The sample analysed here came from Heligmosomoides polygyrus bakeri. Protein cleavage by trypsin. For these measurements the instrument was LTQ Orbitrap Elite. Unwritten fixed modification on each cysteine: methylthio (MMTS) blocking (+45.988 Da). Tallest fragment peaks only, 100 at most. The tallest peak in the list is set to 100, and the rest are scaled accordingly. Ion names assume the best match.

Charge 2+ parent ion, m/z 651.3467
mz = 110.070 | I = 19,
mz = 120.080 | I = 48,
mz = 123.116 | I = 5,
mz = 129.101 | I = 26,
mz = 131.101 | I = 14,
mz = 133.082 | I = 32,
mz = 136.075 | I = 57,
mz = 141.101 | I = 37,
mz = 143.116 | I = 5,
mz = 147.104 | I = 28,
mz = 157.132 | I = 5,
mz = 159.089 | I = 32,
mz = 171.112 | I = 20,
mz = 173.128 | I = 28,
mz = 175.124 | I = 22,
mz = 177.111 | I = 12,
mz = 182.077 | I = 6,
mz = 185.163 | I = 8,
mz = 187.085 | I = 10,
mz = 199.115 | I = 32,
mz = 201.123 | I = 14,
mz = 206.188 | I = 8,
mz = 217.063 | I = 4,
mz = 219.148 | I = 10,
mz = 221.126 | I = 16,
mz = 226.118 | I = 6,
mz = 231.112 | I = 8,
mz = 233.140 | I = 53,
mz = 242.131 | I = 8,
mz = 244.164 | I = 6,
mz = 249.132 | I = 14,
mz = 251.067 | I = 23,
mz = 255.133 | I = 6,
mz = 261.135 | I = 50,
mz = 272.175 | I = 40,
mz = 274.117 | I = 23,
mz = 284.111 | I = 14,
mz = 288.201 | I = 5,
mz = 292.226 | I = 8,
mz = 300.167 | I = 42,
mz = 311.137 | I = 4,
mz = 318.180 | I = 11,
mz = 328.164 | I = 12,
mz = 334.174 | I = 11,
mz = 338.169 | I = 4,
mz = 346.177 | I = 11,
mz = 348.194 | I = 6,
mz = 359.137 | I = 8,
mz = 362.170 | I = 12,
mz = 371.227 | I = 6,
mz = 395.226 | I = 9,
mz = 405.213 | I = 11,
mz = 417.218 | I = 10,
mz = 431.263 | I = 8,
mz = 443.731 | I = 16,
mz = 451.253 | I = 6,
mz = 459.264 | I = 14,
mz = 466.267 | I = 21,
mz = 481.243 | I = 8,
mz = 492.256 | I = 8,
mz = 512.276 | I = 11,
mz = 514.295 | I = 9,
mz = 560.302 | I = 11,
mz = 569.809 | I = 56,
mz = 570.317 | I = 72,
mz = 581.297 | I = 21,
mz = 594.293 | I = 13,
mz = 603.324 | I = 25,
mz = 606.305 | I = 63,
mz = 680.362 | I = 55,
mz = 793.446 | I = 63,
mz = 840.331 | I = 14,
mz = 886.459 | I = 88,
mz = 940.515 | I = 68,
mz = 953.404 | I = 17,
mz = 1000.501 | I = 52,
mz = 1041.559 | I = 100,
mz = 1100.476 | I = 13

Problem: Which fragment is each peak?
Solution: 395.23 [y3 +FTK]; 466.27 [y4 +A]; 581.30 [y5 +D]; 680.36 [y6 +V]; 793.45 [y7 +I]; 940.52 [y8 +F]; 1041.56 [y9 +T]; 569.81 [y10++ +P]; 362.17 [b3 +YPT]; 129.10 [y1-H2O]; 512.28 [y9-H2O++]; 334.17 [a3]; 328.16 [internal PTF-H2O]; 346.18 [internal PTF]; 459.26 [internal PTFI]; 120.08 [imm. F]; 136.08 [imm. Y]

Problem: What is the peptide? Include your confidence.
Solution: YPTFIVDAFTK, probability 0.90

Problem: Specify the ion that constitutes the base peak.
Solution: The signal at m/z 1041.559 corresponds to y9, namely the last 9 residues (TFIVDAFTK), charge 1+.